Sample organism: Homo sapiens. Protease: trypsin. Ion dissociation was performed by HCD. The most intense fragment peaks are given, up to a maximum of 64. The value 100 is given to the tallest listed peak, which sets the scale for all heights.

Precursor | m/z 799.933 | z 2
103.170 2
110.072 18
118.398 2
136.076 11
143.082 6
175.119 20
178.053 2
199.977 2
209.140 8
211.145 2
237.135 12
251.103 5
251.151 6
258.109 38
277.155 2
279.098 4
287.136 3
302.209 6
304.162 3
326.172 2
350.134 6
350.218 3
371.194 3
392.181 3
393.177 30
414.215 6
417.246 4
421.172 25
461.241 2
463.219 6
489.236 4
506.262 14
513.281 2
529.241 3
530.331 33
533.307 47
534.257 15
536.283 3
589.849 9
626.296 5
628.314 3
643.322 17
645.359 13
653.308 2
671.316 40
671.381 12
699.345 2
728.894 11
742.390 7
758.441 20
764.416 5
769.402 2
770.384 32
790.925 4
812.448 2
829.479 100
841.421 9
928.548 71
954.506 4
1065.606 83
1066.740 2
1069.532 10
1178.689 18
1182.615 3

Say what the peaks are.
175.119: y_1+ +R
304.162: y_2+ +E
417.246: y_3+ +L
530.331: y_4+ +L
645.359: y_5+ +D
758.441: y_6+ +L
829.479: y_7+ +A
928.548: y_8+ +V
1065.606: y_9+ +H
533.307: y_9++
1178.689: y_10+ +L
589.849: y_10++
671.381: y_11++ +Y
728.894: y_12++ +D
764.416: y_13++ +A
143.082: b_2+ +AA
258.109: b_3+ +D
421.172: b_4+ +Y
534.257: b_5+ +L
671.316: b_6+ +H
770.384: b_7+ +V
841.421: b_8+ +A
954.506: b_9+ +L
1069.532: b_10+ +D
1182.615: b_11+ +L
287.136: y_2-NH3+
812.448: y_7-NH3+
653.308: b_6-H2O+
393.177: a_4+
506.262: a_5+
643.322: a_6+
742.390: a_7+
790.925: precursor-H2O++
209.140: internal-HV-CO
237.135: internal-HV
251.103: internal-DY-CO
251.151: internal-LH
277.155: internal-YL
279.098: internal-DY
350.134: internal-ADY
350.218: internal-LHV
392.181: internal-DYL
414.215: internal-YLH
463.219: internal-ADYL
513.281: internal-YLHV
529.241: internal-DYLH
110.072: immonium H
136.076: immonium Y

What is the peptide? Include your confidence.
AADYLHVALDLLER - firm, 99%

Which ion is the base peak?
The ion y_7+ accounts for m/z 829.479: the last 7 residues (ALDLLER), charge 1+.